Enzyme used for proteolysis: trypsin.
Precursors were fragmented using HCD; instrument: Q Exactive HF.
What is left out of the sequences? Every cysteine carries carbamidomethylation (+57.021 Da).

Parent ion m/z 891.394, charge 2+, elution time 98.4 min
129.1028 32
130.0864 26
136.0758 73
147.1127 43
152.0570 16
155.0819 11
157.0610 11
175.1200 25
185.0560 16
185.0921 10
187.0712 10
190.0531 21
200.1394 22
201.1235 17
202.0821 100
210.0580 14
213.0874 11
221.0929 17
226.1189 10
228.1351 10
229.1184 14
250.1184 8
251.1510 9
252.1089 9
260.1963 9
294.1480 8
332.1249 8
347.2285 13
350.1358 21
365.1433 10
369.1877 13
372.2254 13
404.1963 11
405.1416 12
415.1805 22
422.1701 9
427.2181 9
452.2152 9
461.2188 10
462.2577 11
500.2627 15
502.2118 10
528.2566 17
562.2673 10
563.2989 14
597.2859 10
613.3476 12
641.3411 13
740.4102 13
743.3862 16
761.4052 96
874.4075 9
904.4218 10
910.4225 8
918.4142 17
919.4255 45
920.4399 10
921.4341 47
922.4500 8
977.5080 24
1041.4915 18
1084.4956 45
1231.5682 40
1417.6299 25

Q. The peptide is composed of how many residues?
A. The peptide has 15 residues.

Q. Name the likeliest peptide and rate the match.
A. SNYGEFYCPTTDSLK
Estimated confidence: near certain, 99%
Other contenders: nothing close

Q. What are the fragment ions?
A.
147.11 y1
260.20 y2
347.23 y3
462.26 y4
563.30 y5
761.41 y7
921.43 y8
461.22 y8^2
1084.50 y9
1231.57 y10
1417.63 y12
202.08 b2
365.14 b3
422.17 b4
129.10 y1-H2O
130.09 y1-NH3
743.39 y7-H2O
452.22 y8-H2O^2
185.06 b2-NH3
405.14 b4-NH3
187.07 int. GE
201.12 int. SL
221.09 int. YG
332.12 int. YGE-H2O
350.14 int. YGE
415.18 int. PTTD
502.21 int. PTTDS
136.08 immonium Y